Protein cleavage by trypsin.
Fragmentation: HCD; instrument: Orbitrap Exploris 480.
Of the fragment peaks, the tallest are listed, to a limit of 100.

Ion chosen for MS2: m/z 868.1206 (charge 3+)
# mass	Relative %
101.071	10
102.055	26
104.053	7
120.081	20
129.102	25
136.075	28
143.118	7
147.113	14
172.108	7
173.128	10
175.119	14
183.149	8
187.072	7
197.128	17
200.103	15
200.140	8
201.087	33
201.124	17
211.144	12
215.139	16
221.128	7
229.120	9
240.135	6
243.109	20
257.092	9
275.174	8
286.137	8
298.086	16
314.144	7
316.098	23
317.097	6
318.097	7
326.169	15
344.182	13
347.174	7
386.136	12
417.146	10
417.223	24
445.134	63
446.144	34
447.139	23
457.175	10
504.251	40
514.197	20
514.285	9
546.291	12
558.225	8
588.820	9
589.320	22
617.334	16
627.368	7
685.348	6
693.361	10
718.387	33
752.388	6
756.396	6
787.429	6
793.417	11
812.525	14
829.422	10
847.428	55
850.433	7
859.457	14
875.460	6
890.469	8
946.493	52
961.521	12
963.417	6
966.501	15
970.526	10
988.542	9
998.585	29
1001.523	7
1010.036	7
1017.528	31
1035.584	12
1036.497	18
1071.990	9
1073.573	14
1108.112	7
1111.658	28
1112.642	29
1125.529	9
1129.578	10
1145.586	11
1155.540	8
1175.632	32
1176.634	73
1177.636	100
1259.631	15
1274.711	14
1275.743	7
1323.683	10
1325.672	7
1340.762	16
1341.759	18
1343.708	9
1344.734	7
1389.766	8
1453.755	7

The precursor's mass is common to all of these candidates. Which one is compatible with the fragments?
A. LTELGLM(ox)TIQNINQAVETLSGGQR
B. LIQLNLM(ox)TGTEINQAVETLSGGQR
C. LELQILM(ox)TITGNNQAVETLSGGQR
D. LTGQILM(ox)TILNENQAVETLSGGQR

Best fit: A
The b and y ion matches total 17 for A, 11 for B, 11 for C and 12 for D.

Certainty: 0.99
Marked peaks: 101.071 [immonium Q], 102.055 [immonium E], 104.053 [immonium M], 175.119 [y1], 197.128 [b2-H2O], 215.139 [b2], 243.109 [internal GGQ], 314.144 [internal NQA], 326.169 [b3-H2O], 344.182 [b3], 417.223 [y4], 504.251 [y5], 514.285 [b5], 617.334 [y6], 627.368 [b6], 718.387 [y7], 756.396 [b7-H2O], 829.422 [y8-H2O], 847.428 [y8], 875.460 [b8], 946.493 [y9], 970.526 [b9-H2O], 988.542 [b9], 1017.528 [y10], 1145.586 [y11], 1259.631 [y12], 1343.708 [b12]